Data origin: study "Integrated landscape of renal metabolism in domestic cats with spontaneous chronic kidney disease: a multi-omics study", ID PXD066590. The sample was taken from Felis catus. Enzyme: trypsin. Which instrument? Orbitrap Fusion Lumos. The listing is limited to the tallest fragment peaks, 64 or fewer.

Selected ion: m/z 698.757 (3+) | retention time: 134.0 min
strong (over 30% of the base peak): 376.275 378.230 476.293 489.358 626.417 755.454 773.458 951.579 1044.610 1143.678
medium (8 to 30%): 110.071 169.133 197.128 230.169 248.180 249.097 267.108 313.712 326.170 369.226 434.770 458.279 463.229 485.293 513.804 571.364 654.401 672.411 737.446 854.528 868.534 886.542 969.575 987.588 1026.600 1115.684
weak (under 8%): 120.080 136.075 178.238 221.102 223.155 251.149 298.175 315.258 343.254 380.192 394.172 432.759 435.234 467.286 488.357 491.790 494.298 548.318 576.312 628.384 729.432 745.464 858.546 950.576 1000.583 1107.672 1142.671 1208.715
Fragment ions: y1 = 376.275 | y2 = 489.358 | y3 = 626.417 | y3 2+ = 313.712 | y4 = 755.454 | y4 2+ = 378.230 | y5 = 854.528 | y6 = 951.579 | y6 2+ = 476.293 | y8 = 1107.672 | y9 = 1208.715 | b1 = 343.254 | b2 = 458.279 | b3 = 571.364 | b4 = 672.411 | b5 = 773.458 | b6 = 886.542 | b7 = 987.588 | b8 = 1044.610 | b9 = 1143.678 | y4-H2O = 737.446 | y4-H2O 2+ = 369.226 | y6-H2O 2+ = 467.286 | b4-H2O = 654.401 | b6-H2O = 868.534 | b7-H2O = 969.575 | b8-H2O = 1026.600 | a1 = 315.258 | a5 = 745.464 | a6 = 858.546 | a9 = 1115.684 | int. VP-CO = 169.133 | int. VP = 197.128 | int. HI-CO = 223.155 | int. EH-H2O = 249.097 | int. HI = 251.149 | int. EH = 267.108 | int. PVE = 326.170 | int. EHI = 380.192 | int. PVEH = 463.229 | int. PVEHI = 576.312 | immonium H = 110.071 | tag ion = 230.169
Top hit: [TMT6plex]-LDITTLTGVPVEHIK[TMT6plex]
Chance of being right: 99%
PTMs: a TMT 6/10/11-plex tag on the N-terminus and a TMT 6/10/11-plex tag on K15 | Chemical formula: C90[13C]8H166N20[15N]2O27 | Theoretical neutral mass: 2093.2502 Da | Source protein: NADH dehydrogenase [ubiquinone] iron-sulfur protein 4, mitochondrial (NDUFS4, A0ABI7XQT1) | Protein positions: 59-73 | Observed mass: 2093.249 Da | Residues the ladder does not order: none